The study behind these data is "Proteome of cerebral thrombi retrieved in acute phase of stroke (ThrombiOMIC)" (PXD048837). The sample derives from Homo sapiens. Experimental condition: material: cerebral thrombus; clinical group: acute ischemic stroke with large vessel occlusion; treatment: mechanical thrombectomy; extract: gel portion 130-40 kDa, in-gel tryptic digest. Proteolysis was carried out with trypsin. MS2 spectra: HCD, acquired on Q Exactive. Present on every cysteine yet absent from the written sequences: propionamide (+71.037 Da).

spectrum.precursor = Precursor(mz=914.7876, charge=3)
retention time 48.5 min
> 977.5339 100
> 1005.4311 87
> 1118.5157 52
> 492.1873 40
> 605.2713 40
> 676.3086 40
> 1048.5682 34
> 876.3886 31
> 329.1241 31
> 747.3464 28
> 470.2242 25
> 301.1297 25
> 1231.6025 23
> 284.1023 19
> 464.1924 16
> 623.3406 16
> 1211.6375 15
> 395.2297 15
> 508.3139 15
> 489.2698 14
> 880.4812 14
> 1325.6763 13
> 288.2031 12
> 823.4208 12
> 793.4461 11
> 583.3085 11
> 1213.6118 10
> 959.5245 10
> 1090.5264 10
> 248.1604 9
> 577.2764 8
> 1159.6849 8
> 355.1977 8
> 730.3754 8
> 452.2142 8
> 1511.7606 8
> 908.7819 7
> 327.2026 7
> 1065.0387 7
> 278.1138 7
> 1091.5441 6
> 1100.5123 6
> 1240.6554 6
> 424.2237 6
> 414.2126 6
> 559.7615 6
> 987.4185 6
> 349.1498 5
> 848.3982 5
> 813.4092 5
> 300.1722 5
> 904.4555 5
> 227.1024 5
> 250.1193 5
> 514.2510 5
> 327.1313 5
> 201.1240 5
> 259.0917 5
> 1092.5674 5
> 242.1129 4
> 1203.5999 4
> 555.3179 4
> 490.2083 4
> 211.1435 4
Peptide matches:
- (+27.99)-HYYIAAEEIIWNYAPSGIDIFTK, 80%
- something unlisted, 20%
Precursor neutral mass: 2741.341 Da
Fragment ions:
int. PSG	242.11
y(2)	248.16
int. NY-CO	250.12
int. EE	259.09
int. NY	278.11
int. IW	300.17
a(2)	301.13
int. YY	327.13
b(2)	329.12
int. NYA	349.15
int. PSGI	355.20
y(3)	395.23
int. IWN	414.21
a(3)	464.19
int. PSGID	470.22
y(9)++	489.27
b(3)	492.19
y(4)	508.31
b(9)++	559.76
a(4)	577.28
int. PSGIDI	583.31
b(4)	605.27
y(5)	623.34
b(5)	676.31
b(6)	747.35
y(7)	793.45
a(7)	848.40
b(7)	876.39
y(8)	880.48
parent-H2O+++	908.78
y(9)-H2O	959.52
y(9)	977.53
b(8)-H2O	987.42
b(8)	1005.43
y(10)	1048.57
a(9)	1090.53
b(9)-H2O	1100.51
b(9)	1118.52
a(10)	1203.60
y(11)	1211.64
b(10)	1231.60
y(12)	1325.68
y(13)	1511.76